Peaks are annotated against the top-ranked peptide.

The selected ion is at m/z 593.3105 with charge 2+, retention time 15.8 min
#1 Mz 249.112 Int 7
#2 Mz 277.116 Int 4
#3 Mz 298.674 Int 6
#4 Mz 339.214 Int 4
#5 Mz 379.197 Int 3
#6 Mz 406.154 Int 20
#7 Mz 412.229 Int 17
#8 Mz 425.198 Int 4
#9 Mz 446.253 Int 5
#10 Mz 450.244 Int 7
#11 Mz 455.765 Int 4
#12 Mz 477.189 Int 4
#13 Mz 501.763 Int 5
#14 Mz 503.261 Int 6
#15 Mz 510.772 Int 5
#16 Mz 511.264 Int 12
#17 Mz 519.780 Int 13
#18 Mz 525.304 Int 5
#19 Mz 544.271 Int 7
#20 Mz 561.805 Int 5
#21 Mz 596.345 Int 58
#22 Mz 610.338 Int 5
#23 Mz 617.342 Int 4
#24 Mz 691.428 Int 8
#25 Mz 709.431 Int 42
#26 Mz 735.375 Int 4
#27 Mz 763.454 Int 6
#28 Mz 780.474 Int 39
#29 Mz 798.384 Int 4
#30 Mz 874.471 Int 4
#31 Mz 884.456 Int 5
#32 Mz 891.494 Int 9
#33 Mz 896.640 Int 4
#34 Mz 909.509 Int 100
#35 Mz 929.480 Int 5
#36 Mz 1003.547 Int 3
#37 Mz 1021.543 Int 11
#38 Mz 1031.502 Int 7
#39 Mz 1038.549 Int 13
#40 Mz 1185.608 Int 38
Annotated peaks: y3 412.23 | y4 525.30 | y5 596.35 | y5++ 298.67 | y6 709.43 | y7 780.47 | y8 909.51 | y9 1038.55 | y9++ 519.78 | b2 277.12 | b3 406.15 | b4 477.19 | y7-NH3 763.45 | y8-H2O 891.49 | y8-H2O++ 446.25 | y9-NH3 1021.54 | y9-H2O++ 510.77 | b9-H2O++ 511.26 | internal-ALHQ 450.24
Sequences that fit:
#1 FEEALALHQK (0.99)
Modified residues: none; Theoretical neutral mass: 1184.6190 Da; Observed mass: 1184.606 Da; Stretches of unproven order: H8-K10

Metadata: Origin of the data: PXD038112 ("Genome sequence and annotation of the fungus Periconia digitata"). Sample from Periconia digitata. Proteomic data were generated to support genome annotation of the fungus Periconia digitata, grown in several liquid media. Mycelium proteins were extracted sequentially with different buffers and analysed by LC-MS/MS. The sample: strain: Y3 (CNCM I-4278); material: mycelium. Digestion enzyme: trypsin. These spectra were measured on timsTOF Pro.